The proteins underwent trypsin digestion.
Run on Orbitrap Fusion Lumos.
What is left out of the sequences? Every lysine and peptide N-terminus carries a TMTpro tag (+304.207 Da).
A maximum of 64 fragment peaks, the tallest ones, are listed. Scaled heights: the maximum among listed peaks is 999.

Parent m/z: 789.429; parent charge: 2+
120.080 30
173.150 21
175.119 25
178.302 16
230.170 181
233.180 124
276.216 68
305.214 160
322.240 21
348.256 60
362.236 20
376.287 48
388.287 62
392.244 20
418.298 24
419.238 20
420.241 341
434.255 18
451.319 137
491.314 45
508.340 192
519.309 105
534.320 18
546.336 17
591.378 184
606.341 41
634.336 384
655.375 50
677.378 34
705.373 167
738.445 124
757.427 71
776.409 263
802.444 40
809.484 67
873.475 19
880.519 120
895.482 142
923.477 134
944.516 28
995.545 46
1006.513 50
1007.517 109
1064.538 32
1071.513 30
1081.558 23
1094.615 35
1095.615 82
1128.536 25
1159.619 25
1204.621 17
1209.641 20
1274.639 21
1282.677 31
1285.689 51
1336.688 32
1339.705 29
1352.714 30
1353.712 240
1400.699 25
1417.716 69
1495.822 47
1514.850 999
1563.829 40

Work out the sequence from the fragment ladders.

With a charge of 2+, the precursor at m/z 789.429 amounts to 1576.843 Da as a neutral molecule.

y ladder, read from the C-terminal end, beginning with water plus a proton (19.018):
y1 451.319: +432.301 = K(+304.21)
y2 508.340: +57.021 = G
y3 655.375: +147.035 = M(+15.99)
y4 802.444: +147.069 = F
y5 873.475: +71.031 = A
y6 944.516: +71.041 = A
Gap from the last y ion to MH+: 633.33 = a gap, not read here

Reading from the N-terminal end, the b series starts at a proton (1.007):
b1 420.241: +419.234 = D with the terminal +304.21
b2 519.309: +99.068 = V
b3 634.336: +115.027 = D
b4 705.373: +71.037 = A
b5 776.409: +71.036 = A
b6 923.477: +147.068 = F
Beyond the last b ion, up to the whole peptide (MH+, less water): 636.36 = a gap, not read here

Spectrum assigned to DVDAAFM(ox)GK (calc. 1576.842 Da).

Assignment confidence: confident
Peak assignments:
mz,ion
634.336,b(3)
420.241,b(1)
776.409,b(5)
508.340,y(2)
591.378,y(3)-CH4SO
705.373,b(4)
305.214,tag ion
895.482,a(6)
451.319,y(1)
923.477,b(6)
738.445,y(4)-CH4SO
880.519,y(6)-CH4SO
519.309,b(2)
757.427,parent-CH4SO 2+
809.484,y(5)-CH4SO
655.375,y(3)
1006.513,b(7)-CH4SO
995.545,y(7)-CH4SO
491.314,a(2)
606.341,a(3)
802.444,y(4)
1094.615,y(8)-CH4SO
677.378,a(4)
120.080,imm F
944.516,y(6)
392.244,a(1)
873.475,y(5)